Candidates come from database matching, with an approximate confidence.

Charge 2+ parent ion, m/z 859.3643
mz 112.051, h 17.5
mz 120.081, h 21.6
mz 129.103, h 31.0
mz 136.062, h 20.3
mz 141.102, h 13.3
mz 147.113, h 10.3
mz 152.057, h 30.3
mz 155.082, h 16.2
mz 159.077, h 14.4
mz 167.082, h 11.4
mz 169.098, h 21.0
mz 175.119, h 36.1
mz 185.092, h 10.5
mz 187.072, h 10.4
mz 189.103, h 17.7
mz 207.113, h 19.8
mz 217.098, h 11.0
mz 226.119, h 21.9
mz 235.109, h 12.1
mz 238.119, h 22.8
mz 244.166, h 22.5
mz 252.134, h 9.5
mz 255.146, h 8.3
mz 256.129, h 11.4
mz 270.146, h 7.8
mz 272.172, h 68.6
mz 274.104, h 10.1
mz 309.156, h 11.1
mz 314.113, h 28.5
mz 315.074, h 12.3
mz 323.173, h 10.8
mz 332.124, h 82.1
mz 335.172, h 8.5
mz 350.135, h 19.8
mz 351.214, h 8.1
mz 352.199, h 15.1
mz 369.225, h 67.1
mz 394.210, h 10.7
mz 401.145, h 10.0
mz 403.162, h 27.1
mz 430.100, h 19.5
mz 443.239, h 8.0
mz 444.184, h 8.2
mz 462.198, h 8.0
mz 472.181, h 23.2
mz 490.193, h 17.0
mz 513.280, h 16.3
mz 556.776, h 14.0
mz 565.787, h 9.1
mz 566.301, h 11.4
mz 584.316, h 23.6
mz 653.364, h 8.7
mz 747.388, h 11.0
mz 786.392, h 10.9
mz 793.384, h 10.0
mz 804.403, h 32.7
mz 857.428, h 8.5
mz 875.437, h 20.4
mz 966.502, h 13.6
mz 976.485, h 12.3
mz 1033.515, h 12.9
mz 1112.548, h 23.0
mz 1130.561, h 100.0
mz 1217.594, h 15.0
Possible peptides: {"S(ph)FDASPGTAGYAGSPPR": "fair", "SFDAS(ph)PGTAGYAGSPPR": "speculative"}
From protein: Sterol 3-beta-glucosyltransferase (apg-12, Q7S1I0)
Location: 615-631
Organism: Neurospora crassa
Precursor neutral mass: 1716.714 Da
Peak annotations (best match):
- immonium F, 120.081
- internal-PG, 155.082
- internal-AS, 159.077
- internal-SP-H2O, 167.082
- y1+, 175.119
- internal-SP, 185.092
- internal-DA, 187.072
- internal-YA-CO, 207.113
- b2-H3PO4+, 217.098
- internal-YA, 235.109
- internal-ASP-H2O, 238.119
- y2-NH3+, 255.146
- internal-ASP, 256.129
- y2+, 272.172
- internal-DAS, 274.104
- b2+, 315.074
- b3-H3PO4+, 332.124
- y3-H2O+, 351.214
- y3-NH3+, 352.199
- y3+, 369.225
- b4-H3PO4+, 403.162
- b3+, 430.100
- b5-H3PO4+, 490.193
- y5+, 513.280
- y12-H2O++, 556.776
- y12++, 565.787
- y6-H2O+, 566.301
- y6+, 584.316
- y8-H2O+, 786.392
- y8+, 804.403
- y9-H2O+, 857.428
- y9+, 875.437
- y10+, 976.485
- y11+, 1033.515
- y12-H2O+, 1112.548
- y12+, 1130.561
- y13+, 1217.594

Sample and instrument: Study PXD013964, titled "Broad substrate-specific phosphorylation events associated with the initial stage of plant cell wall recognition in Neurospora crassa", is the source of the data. Source species: Neurospora crassa. The protease used was trypsin. For these measurements the instrument was Q Exactive.